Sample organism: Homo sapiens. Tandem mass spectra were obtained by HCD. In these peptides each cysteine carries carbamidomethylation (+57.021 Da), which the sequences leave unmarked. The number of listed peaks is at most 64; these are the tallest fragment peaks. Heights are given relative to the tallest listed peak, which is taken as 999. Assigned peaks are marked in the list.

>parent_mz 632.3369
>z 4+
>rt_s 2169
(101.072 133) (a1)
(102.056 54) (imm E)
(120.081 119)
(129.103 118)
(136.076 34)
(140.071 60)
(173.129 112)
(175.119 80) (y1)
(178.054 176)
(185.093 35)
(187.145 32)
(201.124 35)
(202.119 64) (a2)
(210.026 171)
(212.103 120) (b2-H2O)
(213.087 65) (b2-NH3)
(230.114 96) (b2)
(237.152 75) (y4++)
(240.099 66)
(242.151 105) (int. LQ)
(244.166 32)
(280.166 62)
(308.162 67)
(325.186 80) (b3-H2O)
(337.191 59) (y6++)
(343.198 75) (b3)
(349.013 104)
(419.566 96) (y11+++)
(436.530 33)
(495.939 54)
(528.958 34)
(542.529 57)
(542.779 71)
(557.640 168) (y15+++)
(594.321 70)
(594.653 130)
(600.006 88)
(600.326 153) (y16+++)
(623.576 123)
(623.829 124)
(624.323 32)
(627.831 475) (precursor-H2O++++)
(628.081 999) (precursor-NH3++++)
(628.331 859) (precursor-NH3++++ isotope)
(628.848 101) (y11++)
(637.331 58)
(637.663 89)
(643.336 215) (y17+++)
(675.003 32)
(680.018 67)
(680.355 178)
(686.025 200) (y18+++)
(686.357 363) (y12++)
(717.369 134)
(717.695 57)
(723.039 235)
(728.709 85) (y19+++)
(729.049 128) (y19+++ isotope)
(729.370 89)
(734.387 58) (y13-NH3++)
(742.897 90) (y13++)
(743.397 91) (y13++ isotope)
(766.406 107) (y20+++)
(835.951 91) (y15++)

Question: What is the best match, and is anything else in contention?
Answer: QTLQQEQSVLDQLRGEAEAARR [0.99]

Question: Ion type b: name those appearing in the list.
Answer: b2 and b3.

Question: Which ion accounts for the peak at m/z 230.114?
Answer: At m/z 230.114 the ion is b2, which denotes the first 2 residues (QT), charge 1+.

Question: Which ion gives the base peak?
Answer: That peak, m/z 628.081, is precursor-NH3++++: the whole peptide after loss of ammonia.

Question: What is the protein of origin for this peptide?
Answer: Plectin (PLEC, Q15149), residues 2204 to 2225.